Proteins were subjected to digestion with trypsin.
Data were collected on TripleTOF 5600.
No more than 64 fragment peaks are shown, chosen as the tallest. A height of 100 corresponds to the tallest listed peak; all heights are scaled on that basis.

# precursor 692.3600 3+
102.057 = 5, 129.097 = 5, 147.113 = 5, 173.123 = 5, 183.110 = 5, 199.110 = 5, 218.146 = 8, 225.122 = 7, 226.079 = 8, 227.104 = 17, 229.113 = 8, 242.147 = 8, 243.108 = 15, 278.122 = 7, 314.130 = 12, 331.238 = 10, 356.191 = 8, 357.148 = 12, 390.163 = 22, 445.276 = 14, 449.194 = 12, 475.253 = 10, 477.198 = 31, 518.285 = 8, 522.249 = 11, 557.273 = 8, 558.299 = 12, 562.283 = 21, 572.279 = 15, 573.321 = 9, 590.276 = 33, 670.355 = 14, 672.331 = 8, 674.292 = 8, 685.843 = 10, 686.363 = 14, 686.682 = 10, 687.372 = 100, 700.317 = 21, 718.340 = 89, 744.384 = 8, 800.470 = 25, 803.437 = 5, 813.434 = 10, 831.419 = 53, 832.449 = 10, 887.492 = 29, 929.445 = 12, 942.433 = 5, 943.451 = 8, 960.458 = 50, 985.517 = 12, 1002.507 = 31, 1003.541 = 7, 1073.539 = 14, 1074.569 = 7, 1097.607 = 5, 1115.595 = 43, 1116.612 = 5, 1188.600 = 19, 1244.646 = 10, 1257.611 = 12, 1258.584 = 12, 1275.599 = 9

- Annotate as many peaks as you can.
  147.113 y1, 218.146 y2, 331.238 y3, 445.276 y4, 573.321 y5, 687.372 y6, 800.470 y7, 887.492 y8, 1002.507 y9, 1115.595 y10, 558.299 y10 2+, 1244.646 y11, 314.130 b3, 477.198 b4, 590.276 b5, 718.340 b6, 831.419 b7, 960.458 b8, 1073.539 b9, 1188.600 b10, 1275.599 b11, 670.355 y6-NH3, 1097.607 y10-H2O, 985.517 y17-H2O 2+, 572.279 b5-H2O, 700.317 b6-H2O, 942.433 b8-H2O, 943.451 b8-NH3, 1257.611 b11-H2O, 1258.584 b11-NH3, 562.283 a5, 686.363 parent-H2O 3+, 686.682 parent-NH3 3+, 242.147 int LQ, 243.108 int NQ, 356.191 int LNQ, 357.148 int NQN, 390.163 int PEY, 744.384 int PEYLQI

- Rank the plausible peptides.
  SPEYLQIELDSLNQNLAK
P(correct): 98%
Other candidates: none in contention

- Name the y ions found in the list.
  y1, y2, y3, y4, y5, y6, y7, y8, y9, y10 and y11.

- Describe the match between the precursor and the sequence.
  A theoretical m/z of 692.3600 puts the error at 0.0 ppm.